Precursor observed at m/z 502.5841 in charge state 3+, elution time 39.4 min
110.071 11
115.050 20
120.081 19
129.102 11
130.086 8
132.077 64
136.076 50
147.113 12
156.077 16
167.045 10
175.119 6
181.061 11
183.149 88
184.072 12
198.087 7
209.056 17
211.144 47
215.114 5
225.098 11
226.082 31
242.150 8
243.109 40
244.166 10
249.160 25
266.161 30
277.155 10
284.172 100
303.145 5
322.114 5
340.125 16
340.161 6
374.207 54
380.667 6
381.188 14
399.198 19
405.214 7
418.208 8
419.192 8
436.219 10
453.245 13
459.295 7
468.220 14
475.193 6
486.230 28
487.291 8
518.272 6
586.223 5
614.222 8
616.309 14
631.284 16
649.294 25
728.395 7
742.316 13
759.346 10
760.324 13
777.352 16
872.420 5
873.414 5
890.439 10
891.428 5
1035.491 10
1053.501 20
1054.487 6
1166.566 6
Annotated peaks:
mz,ion
110.071,Imm-H
129.102,y1-H2O
130.086,y1-NH3
136.076,Imm-Y
147.113,y1
183.149,internal-PI-CO
211.144,internal-PI
215.114,a2
225.098,b2-H2O
226.082,b2-NH3
242.150,internal-IQ
243.109,b2
249.160,internal-IY-CO
266.161,y2-H2O
277.155,internal-IY
284.172,y2
322.114,internal-SN[Deamidated]H-H2O
340.125,internal-SN[Deamidated]H
340.161,b3
374.207,internal-PIY
380.667,y6-NH3(2+)
381.188,y3-H2O
399.198,y3
405.214,internal-YIQ
436.219,b4-NH3
453.245,b4
468.220,y4-H2O
486.230,y4
487.291,internal-PIYI
616.309,b5
631.284,y5-H2O
649.294,y5
759.346,y6-H2O
760.324,y6-NH3
777.352,y6
872.420,y7-H2O
873.414,y7-NH3
890.439,y7
1035.491,y8-H2O
1053.501,y8
First choice: NQPIYIQYSN[Deamidated]HK (high, 99%)
Modifications: deamidation on N10 | Elemental formula: C68H100N18O21 | Matched intensity: 75% | Bond coverage: 10 of 11 | Organism: Homo sapiens | Neutral mass: 1504.730 Da | Order not fixed by the main ion series: N1-Q2

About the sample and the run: Origin (species): Homo sapiens. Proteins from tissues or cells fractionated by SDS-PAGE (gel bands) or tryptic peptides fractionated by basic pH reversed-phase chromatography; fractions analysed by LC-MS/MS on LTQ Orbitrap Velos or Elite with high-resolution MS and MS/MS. Recorded for this sample: clinical group: histologically normal; time: adult; material: retina; extract: basic reversed-phase peptide fractionation; method: basic reversed-phase fractionation, LTQ Orbitrap Elite; fraction: 05. Enzyme used for proteolysis: trypsin. For these spectra the fragmentation method was HCD.